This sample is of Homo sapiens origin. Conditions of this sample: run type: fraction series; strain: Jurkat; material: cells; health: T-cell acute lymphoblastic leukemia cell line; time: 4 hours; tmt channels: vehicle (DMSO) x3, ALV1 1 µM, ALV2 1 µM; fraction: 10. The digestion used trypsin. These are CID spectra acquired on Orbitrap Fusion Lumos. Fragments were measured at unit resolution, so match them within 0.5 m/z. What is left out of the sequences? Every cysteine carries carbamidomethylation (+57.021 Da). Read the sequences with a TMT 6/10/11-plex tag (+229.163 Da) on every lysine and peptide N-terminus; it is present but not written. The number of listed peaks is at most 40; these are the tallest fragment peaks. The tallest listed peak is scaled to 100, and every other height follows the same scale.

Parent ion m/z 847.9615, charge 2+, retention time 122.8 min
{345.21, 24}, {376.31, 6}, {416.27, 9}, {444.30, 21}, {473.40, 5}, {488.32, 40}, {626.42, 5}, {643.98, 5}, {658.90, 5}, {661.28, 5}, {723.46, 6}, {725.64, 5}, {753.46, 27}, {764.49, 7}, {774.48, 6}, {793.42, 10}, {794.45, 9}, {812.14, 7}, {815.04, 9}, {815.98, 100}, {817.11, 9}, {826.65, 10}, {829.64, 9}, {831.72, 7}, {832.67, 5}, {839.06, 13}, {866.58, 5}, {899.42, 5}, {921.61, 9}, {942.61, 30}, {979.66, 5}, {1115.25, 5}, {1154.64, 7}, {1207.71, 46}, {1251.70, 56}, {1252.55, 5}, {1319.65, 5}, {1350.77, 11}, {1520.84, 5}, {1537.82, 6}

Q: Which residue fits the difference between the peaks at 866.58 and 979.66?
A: The peaks are 113.08 apart, matching leucine or isoleucine (L/I) with residue mass 113.08.

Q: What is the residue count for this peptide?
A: It has 13 residues.

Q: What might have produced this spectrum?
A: DVPPDILLDSPER
Estimated probability: 99%

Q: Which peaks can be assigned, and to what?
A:
mz,ion
345.21,b1
416.27,a2
444.30,b2
488.32,y4
626.42,y11++
753.46,b5
829.64,y7
839.06,precursor-H2O++
866.58,b6
942.61,y8
979.66,b7
1154.64,y10
1207.71,b9
1251.70,y11
1252.55,y11 iso1
1350.77,y12
1520.84,b12

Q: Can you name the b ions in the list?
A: b1, b2, b5, b6, b7, b9 and b12.

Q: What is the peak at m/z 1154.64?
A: Peak m/z 1154.64 -> y10: the last 10 residues (PDILLDSPER), charge 1+.

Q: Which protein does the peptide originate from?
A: Nipped-B-like protein (NIPBL, Q6KC79), residues 309 to 321.

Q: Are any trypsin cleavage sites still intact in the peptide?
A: There are none.